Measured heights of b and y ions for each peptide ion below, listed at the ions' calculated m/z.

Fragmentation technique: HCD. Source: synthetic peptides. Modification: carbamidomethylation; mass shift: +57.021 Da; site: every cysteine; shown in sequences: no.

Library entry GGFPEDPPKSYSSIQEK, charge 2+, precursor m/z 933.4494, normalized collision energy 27
147.113  3 <y1> | 276.155  8 <y2> | 359.171  3 <b4> | 404.214  6 <y3> | 488.214  3 <b5> | 517.298  2 <y4>
603.241  55 <b6> | 632.333  100 <y11++> | 689.846  5 <y12++> | 691.362  3 <y6> | 795.875  3 <b15++> | 802.894  79 <y14++>
854.425  3 <y7> | 876.428  7 <y15++> | 925.441  3 <b9> | 941.457  6 <y8> | 1069.552  2 <y9> | 1166.605  5 <y10>
1263.658  88 <y11> | 1462.685  3 <b14> | 1590.743  2 <b15>

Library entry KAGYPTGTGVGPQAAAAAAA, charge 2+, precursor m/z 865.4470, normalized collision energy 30
161.092  14 <y2> | 200.139  8 <b2> | 232.129  6 <y3> | 257.161  7 <b3> | 303.166  4 <y4> | 374.203  4 <y5>
420.224  59 <b4> | 445.241  2 <y6> | 495.256  7 <b11++> | 517.277  3 <b5> | 543.783  4 <b12++> | 607.812  38 <b13++>
618.325  6 <b6> | 643.330  100 <b14++> | 644.336  2 <y8> | 675.346  5 <b7> | 678.849  80 <b15++> | 714.367  69 <b16++>
741.389  16 <y9> | 749.886  39 <b17++> | 776.394  23 <b8> | 785.405  14 <b18++> | 798.410  4 <y10> | 820.923  3 <b19++>
833.415  9 <b9> | 932.484  40 <b10> | 954.500  2 <y12> | 989.505  24 <b11> | 1086.558  2 <b12> | 1214.616  8 <b13>
1285.654  7 <b14> | 1356.691  7 <b15> | 1427.728  3 <b16>

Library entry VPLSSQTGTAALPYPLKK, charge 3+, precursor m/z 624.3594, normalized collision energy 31
147.113  4 <y1> | 197.128  8 <b2> | 275.208  7 <y2> | 310.213  2 <b3> | 373.234  22 <y6++> | 388.292  1 <y3>
397.245  1 <b4> | 429.776  4 <y7++> | 485.345  47 <y4> | 612.335  5 <b6> | 630.372  1 <y12++> | 648.408  9 <y5>
713.383  3 <b7> | 737.917  2 <y14++> | 745.461  100 <y6> | 770.404  4 <b8> | 781.433  8 <y15++> | 837.975  6 <y16++>
858.545  11 <y7> | 871.452  7 <b9> | 886.501  6 <y17++> | 929.582  12 <y8> | 942.489  14 <b10> | 1000.619  7 <y9>
1013.526  19 <b11> | 1101.667  2 <y10> | 1126.610  1 <b12> | 1158.688  3 <y11> | 1259.736  2 <y12>

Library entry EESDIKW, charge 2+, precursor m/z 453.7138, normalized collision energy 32
205.097  23 <y1> | 259.092  12 <b2> | 281.155  3 <y4++> | 324.671  4 <y5++> | 333.192  100 <y2> | 446.276  29 <y3>
561.303  17 <y4> | 648.335  31 <y5>

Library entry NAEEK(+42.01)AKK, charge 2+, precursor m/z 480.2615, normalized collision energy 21
147.113  64 <y1> | 186.087  55 <b2> | 275.208  5 <y2> | 315.130  21 <b3> | 346.245  7 <y3> | 387.721  23 <y6++>
407.209  5 <b7++> | 423.240  70 <y7++> | 516.350  9 <y4> | 645.393  48 <y5> | 685.315  16 <b6> | 774.436  100 <y6>
813.410  17 <b7> | 845.473  8 <y7>

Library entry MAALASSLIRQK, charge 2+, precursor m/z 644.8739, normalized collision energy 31
147.113  7 <y1> | 203.085  37 <b2> | 274.122  90 <b3> | 275.171  3 <y2> | 387.206  18 <b4> | 416.256  3 <y7++>
431.272  15 <y3> | 451.775  9 <y8++> | 458.243  7 <b5> | 508.317  19 <y9++> | 543.835  33 <y10++> | 544.357  24 <y4>
545.275  1 <b6> | 579.354  16 <y11++> | 657.441  12 <y5> | 744.473  28 <y6> | 831.505  81 <y7> | 902.542  100 <y8>
1014.576  4 <b10> | 1015.626  27 <y9> | 1086.663  21 <y10> | 1142.635  3 <b11> | 1157.700  4 <y11>

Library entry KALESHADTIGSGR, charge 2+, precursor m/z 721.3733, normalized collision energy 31
175.119  13 <y1> | 200.139  7 <b2> | 232.140  5 <y2> | 313.223  20 <b3> | 319.172  4 <y3> | 376.194  33 <y4>
442.266  25 <b4> | 457.228  13 <y9++> | 489.278  9 <y5> | 500.744  23 <y10++> | 529.298  16 <b5> | 565.265  15 <y11++>
590.326  70 <y6> | 621.807  99 <y12++> | 634.318  2 <b13++> | 657.326  77 <y13++> | 666.357  29 <b6> | 705.353  47 <y7>
737.394  17 <b7> | 776.390  83 <y8> | 852.421  29 <b8> | 913.449  65 <y9> | 953.469  5 <b9> | 1000.481  100 <y10>
1066.553  10 <b10> | 1123.574  3 <b11> | 1129.523  52 <y11> | 1242.607  19 <y12> | 1267.628  4 <b13> | 1313.644  15 <y13>

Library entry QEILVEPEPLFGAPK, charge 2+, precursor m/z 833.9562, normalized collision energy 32
147.113  5 <y1> | 244.166  33 <y2> | 258.108  64 <b2> | 315.203  5 <y3> | 371.193  58 <b3> | 372.224  10 <y4>
478.266  6 <y9++> | 484.277  18 <b4> | 519.293  13 <y5> | 583.345  8 <b5> | 729.429  46 <y7> | 858.472  5 <y8>
955.525  100 <y9> | 1084.567  56 <y10> | 1183.636  41 <y11> | 1296.720  30 <y12> | 1409.804  12 <y13>

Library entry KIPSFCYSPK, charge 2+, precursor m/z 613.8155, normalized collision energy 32
242.186  13 <b2> | 244.166  7 <y2> | 331.198  4 <y3> | 493.226  47 <y8++> | 494.261  2 <y4> | 549.768  2 <y9++>
654.292  4 <y5> | 801.360  7 <y6> | 888.392  12 <y7> | 985.445  100 <y8> | 1098.529  5 <y9>

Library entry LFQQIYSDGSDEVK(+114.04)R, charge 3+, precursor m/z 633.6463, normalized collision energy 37
175.119  70 <y1> | 261.160  32 <b2> | 389.218  30 <b3> | 417.257  69 <y2> | 516.325  87 <y3> | 630.361  16 <b5>
645.368  88 <y4> | 760.395  84 <y5> | 847.427  43 <y6> | 904.448  100 <y7> | 1019.475  47 <y8> | 1106.507  81 <y9>
1269.571  47 <y10> | 1382.655  12 <y11>

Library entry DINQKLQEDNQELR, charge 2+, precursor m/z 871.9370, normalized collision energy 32
175.119  24 <y1> | 229.118  26 <b2> | 288.203  28 <y2> | 343.161  30 <b3> | 417.246  8 <y3> | 471.220  17 <b4>
545.304  7 <y4> | 599.315  5 <b5> | 636.831  24 <y10++> | 659.347  45 <y5> | 700.860  6 <y11++> | 712.399  24 <b6>
728.339  2 <b12++> | 757.882  18 <y12++> | 774.374  31 <y6> | 814.424  8 <y13++> | 840.457  6 <b7> | 903.417  43 <y7>
969.500  3 <b8> | 1031.475  82 <y8> | 1084.527  3 <b9> | 1144.559  100 <y9> | 1272.654  26 <y10> | 1400.713  3 <y11>

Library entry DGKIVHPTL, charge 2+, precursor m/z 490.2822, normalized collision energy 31
132.102  45 <y1> | 173.056  3 <b2> | 233.150  20 <y2> | 301.151  12 <b3> | 325.685  8 <b6++> | 330.202  100 <y3>
374.211  4 <b7++> | 404.258  13 <y7++> | 414.235  19 <b4> | 424.735  27 <b8++> | 432.769  26 <y8++> | 467.261  13 <y4>
513.303  15 <b5> | 566.330  16 <y5> | 650.362  91 <b6> | 679.414  28 <y6>